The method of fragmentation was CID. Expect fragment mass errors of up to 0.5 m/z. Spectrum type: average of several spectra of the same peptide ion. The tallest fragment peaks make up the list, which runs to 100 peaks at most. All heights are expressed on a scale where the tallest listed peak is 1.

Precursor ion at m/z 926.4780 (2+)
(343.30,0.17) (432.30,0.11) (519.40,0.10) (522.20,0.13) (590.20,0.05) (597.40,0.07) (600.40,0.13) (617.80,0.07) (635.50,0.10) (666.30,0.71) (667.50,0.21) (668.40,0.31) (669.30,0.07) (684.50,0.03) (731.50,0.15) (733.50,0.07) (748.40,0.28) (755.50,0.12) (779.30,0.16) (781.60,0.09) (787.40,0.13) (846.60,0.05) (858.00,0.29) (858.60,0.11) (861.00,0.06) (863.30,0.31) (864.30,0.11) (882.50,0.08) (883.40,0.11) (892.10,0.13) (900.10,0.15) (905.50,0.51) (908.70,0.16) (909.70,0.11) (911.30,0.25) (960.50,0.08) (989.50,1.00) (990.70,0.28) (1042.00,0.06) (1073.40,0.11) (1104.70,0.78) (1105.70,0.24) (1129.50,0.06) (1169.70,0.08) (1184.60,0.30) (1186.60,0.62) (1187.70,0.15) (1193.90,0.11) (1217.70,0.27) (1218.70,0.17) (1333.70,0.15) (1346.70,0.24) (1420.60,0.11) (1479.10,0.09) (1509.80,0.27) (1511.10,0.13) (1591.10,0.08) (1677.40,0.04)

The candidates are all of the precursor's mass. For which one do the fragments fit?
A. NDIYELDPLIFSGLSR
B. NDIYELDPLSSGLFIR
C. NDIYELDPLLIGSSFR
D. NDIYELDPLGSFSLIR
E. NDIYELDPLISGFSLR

Candidate A: NDIYELDPLIFSGLSR. For the b and y ions, the match counts are 22 for A, 15 for B, 17 for C, 15 for D and 18 for E.

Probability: 0.99
Peak assignments: 432.30 y4, 519.40 y5, 666.30 y6, 779.30 y7, 989.50 y9, 1104.70 y10, 1217.70 y11, 1346.70 y12, 1509.80 y13, 755.50 y13^2+, 343.30 b3, 635.50 b5, 748.40 b6, 863.30 b7, 960.50 b8, 1073.40 b9, 1186.60 b10, 1333.70 b11, 1420.60 b12, 600.40 y11-18^2+, 731.50 b6-17, 846.60 b7-17, 1169.70 b10-17, 864.30 b7 13C, 1105.70 y10 13C, 1187.70 b10 13C, 1218.70 y11 13C